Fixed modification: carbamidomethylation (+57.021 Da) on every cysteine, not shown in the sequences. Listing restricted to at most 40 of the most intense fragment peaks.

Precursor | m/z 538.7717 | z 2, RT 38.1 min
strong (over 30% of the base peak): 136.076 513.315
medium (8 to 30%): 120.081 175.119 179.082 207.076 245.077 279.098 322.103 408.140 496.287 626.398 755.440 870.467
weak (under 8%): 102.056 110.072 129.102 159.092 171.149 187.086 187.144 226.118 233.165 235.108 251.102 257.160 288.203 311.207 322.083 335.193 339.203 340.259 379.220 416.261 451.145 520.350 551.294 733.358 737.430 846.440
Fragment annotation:
175.119  y1 +R
288.203  y2 +L
416.261  y4 +AG
513.315  y5 +P
257.160  y5^2
626.398  y6 +I
755.440  y7 +E
870.467  y8 +D
207.076  b1 +(carb)-Y
322.103  b2 +D
451.145  b3 +E
496.287  y5-17
737.430  y7-18
179.082  a1
226.118  int PAG
245.077  int DE
339.203  int IPAG
102.056  imm E
136.076  imm Y
Sequence: (carb)-YDEIPAGLR [85%]
Modifications: carbamylation on the N-terminus; Elemental formula: C47H73N13O16; Precursor error: -0.9 ppm; Share of listed intensity explained: 76%; Cleavages seen: 7 of 8; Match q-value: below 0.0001; Taxon: Mus musculus; Measured neutral mass: 1075.529 Da; Order not fixed by the main ion series: A6-G7

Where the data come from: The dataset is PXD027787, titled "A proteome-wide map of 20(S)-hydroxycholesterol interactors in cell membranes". Source species: Mus musculus. A biotinylated, photoreactive chemoproteomics probe mimicking the osteogenic oxysterol 20(S)-hydroxycholesterol was used to map its protein interactors in membranes of living mouse fibroblasts. Probe pulldowns with competition by 20(S)-hydroxycholesterol and related sterols were quantified by TMT multiplexing or label-free analysis. Experimental condition: strain: NIH3T3; material: cell lysate; extract: biotinylated 20(S)-hydroxycholesterol probe pulldown. The digesting enzyme was trypsin. The fragments were produced by HCD.